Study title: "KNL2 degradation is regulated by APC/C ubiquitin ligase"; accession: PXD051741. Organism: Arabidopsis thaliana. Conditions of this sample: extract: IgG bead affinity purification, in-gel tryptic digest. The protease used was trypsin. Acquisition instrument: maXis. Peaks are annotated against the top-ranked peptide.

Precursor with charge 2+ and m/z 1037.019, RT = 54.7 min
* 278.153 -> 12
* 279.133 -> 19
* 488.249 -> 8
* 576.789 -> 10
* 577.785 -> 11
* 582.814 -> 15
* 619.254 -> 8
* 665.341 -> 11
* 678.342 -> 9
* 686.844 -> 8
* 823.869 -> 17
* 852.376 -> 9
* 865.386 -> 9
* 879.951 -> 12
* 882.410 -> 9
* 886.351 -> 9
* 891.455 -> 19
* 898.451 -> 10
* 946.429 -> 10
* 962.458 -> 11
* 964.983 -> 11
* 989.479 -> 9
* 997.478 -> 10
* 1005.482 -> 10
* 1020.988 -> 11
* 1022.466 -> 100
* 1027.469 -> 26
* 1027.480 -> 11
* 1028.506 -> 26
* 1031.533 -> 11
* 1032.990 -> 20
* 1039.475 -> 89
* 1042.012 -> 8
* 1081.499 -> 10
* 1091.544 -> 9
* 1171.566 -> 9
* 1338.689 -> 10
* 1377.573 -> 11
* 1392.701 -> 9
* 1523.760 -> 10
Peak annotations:
mz,ion
278.153,y2
1338.689,y12
678.342,b6
891.455,b9
898.451,b17++
1028.506,precursor-NH3++
Potential peptides:
1. KLDFSSGGVSTIFQVNDMK (prob. 60%)
2. another sequence or form (prob. 40%)
Precursor neutral mass: 2072.023 Da